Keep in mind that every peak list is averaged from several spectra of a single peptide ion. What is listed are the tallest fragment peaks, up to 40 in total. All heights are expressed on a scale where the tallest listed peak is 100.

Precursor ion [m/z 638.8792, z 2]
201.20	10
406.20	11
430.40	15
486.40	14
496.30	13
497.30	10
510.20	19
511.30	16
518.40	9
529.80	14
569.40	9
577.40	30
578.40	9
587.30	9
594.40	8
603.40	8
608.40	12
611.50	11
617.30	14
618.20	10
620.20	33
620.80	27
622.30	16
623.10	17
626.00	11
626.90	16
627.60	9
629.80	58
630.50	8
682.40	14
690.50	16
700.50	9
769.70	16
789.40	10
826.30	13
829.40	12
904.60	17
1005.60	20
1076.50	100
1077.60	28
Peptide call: TVATDVLFGLLK
Posterior probability: 0.99
Modifications: none; Calculated monoisotopic mass: 1275.7438 Da; Explained intensity: 51%
Explained peaks: 201.20 [b2], 430.40 [y4], 569.40 [b6-H2O], 577.40 [y5], 578.40 [y5 M+1], 587.30 [b6], 629.80 [precursor-H2O++], 682.40 [b7-H2O], 690.50 [y6], 700.50 [b7], 829.40 [b8-H2O], 904.60 [y8], 1005.60 [y9], 1076.50 [y10], 1077.60 [y10 M+1]

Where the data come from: Sample source (organism): Schizosaccharomyces pombe. For these spectra the fragmentation method was CID. The fragment scans are low resolution (about ±0.5 m/z).